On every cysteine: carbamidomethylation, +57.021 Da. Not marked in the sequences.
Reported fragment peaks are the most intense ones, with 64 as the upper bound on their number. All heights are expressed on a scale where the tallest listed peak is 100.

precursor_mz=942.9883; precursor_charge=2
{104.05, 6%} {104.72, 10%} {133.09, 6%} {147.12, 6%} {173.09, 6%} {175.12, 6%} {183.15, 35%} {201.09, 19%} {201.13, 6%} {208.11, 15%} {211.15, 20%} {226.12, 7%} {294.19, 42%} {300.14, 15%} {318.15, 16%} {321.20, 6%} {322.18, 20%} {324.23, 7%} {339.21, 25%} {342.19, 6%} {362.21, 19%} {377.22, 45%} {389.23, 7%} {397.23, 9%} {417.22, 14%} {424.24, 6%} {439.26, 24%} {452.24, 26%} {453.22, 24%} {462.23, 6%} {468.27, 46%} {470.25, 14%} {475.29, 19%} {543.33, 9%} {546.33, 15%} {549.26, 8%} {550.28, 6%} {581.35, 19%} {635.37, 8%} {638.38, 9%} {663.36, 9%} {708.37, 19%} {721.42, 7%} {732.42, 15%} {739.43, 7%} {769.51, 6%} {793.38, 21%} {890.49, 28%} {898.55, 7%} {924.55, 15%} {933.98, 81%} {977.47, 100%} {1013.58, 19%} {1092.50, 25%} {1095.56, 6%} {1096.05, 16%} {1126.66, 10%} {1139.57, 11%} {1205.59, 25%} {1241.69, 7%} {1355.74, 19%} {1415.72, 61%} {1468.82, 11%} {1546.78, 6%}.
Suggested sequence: QPLMPILDPSPFSGEEK (99%)
Mods: none; Precursor error: +14.9 ppm; Share of listed intensity explained: 56%; From protein: 2-succinyl-5-enolpyruvyl-6-hydroxy-3-cyclohexene-1-carboxylate synthase (menD, A0A1D2LSD9); Position in protein: 177-193; Precursor neutral mass: 1883.962 Da
Labelled peaks:
{104.05, 6%}(Imm-M) {104.72, 10%}(unassigned) {133.09, 6%}(unassigned) {147.12, 6%}(y1) {173.09, 6%}(unassigned) {175.12, 6%}(unassigned) {183.15, 35%}(internal PL-CO) {201.09, 19%}(unassigned) {201.13, 6%}(unassigned) {208.11, 15%}(b2-H2O) {211.15, 20%}(internal PL) {226.12, 7%}(b2) {294.19, 42%}(unassigned) {300.14, 15%}(unassigned) {318.15, 16%}(unassigned) {321.20, 6%}(b3-H2O) {322.18, 20%}(b3-NH3) {324.23, 7%}(internal PIL) {339.21, 25%}(b3) {342.19, 6%}(internal PLM) {362.21, 19%}(unassigned) {377.22, 45%}(unassigned) {389.23, 7%}(unassigned) {397.23, 9%}(unassigned) {417.22, 14%}(unassigned) {424.24, 6%}(unassigned) {439.26, 24%}(internal PILD) {452.24, 26%}(b4-H2O) {453.22, 24%}(b4-NH3) {462.23, 6%}(y4) {468.27, 46%}(unassigned) {470.25, 14%}(b4) {475.29, 19%}(unassigned) {543.33, 9%}(unassigned) {546.33, 15%}(unassigned) {549.26, 8%}(y5) {550.28, 6%}(b5-NH3) {581.35, 19%}(unassigned) {635.37, 8%}(unassigned) {638.38, 9%}(unassigned) {663.36, 9%}(b6-NH3) {708.37, 19%}(y13^2) {721.42, 7%}(unassigned) {732.42, 15%}(unassigned) {739.43, 7%}(unassigned) {769.51, 6%}(unassigned) {793.38, 21%}(y7) {890.49, 28%}(b8-H2O) {898.55, 7%}(unassigned) {924.55, 15%}(unassigned) {933.98, 81%}(precursor-H2O^2) {977.47, 100%}(y9) {1013.58, 19%}(unassigned) {1092.50, 25%}(y10) {1095.56, 6%}(unassigned) {1096.05, 16%}(unassigned) {1126.66, 10%}(unassigned) {1139.57, 11%}(unassigned) {1205.59, 25%}(y11) {1241.69, 7%}(unassigned) {1355.74, 19%}(unassigned) {1415.72, 61%}(y13) {1468.82, 11%}(unassigned) {1546.78, 6%}(y14).

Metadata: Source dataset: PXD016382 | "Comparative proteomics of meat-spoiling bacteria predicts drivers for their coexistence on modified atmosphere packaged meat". Conditions of this sample: material: bacterial cells; medium: meat simulation medium; time: exponential growth phase. Enzyme: trypsin. Acquired on Q Exactive HF-X with HCD.